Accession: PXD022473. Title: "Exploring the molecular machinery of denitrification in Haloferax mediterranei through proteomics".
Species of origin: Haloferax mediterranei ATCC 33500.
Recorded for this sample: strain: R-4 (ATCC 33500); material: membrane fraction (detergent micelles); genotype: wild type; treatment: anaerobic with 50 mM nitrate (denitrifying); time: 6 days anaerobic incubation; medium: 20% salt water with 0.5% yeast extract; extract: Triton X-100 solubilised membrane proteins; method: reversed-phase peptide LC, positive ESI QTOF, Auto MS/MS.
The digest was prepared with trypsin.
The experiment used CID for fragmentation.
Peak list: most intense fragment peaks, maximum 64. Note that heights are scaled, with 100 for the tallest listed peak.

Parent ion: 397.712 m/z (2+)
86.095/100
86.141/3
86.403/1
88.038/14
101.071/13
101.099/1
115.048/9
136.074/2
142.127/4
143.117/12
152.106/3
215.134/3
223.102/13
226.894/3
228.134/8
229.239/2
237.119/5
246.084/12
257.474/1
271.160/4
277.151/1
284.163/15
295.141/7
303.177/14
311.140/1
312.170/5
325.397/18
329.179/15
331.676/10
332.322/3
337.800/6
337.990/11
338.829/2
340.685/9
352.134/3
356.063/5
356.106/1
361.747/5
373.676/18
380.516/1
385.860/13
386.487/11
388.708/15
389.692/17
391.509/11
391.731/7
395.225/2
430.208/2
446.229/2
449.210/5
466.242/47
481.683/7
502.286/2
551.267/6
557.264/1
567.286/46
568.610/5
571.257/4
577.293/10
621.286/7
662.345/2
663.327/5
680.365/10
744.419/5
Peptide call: GGLTYQR (favoured, 80%)
Fragment annotation: 86.095 immonium L/I, 101.071 immonium Q, 115.048 b2, 136.074 immonium Y, 228.134 b3, 303.177 y2, 329.179 b4, 340.685 y5²⁺, 388.708 precursor-H2O²⁺, 449.210 y3-NH3, 466.242 y3, 567.286 y4, 662.345 y5-H2O, 680.365 y5